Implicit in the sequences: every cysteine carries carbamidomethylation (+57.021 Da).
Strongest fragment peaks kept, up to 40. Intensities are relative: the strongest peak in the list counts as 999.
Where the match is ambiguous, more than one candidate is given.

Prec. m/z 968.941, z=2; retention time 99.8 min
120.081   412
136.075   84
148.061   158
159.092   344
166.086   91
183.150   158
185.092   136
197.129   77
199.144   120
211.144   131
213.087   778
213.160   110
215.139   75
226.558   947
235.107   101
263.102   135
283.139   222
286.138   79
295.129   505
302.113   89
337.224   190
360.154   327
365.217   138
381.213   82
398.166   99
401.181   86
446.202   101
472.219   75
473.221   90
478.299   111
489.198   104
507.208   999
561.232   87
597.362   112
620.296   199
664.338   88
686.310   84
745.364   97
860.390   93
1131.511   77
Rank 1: VADWVDPNAYWLPDFE (very strong, 99%)
Formula: C93H121N19O27
Monoisotopic mass: 1935.8679 Da
Share of listed intensity explained: 51%
Species: Fervidobacterium changbaicum
Observed mass: 1935.867 Da
Residues whose order the peaks leave open: V1-D3, V5-D6, P7-Y10, P13-D14
Interpreted peaks: 120.081 imm(F); 136.075 imm(Y); 148.061 y_1; 159.092 imm(W); 283.139 PNA internal; 286.138 b_3; 295.129 y_2; 360.154 PDF internal; 398.166 DPNA internal; 401.181 DWV internal; 446.202 PNAY internal; 472.219 b_4; 489.198 y_4-H2O; 507.208 y_4; 620.296 y_5; 686.310 b_6; 745.364 PNAYWL internal; 1131.511 b_10

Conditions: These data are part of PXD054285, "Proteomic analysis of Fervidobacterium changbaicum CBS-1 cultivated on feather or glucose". Species of origin: Fervidobacterium changbaicum. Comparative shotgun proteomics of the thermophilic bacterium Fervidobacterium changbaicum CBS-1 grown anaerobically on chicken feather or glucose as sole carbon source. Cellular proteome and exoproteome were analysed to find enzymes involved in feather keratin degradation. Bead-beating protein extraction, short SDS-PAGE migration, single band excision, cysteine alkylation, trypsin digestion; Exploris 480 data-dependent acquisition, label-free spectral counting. Conditions of this sample: strain: CBS-1; genome: CP026721. Digest: trypsin. Measured on Orbitrap Exploris 480.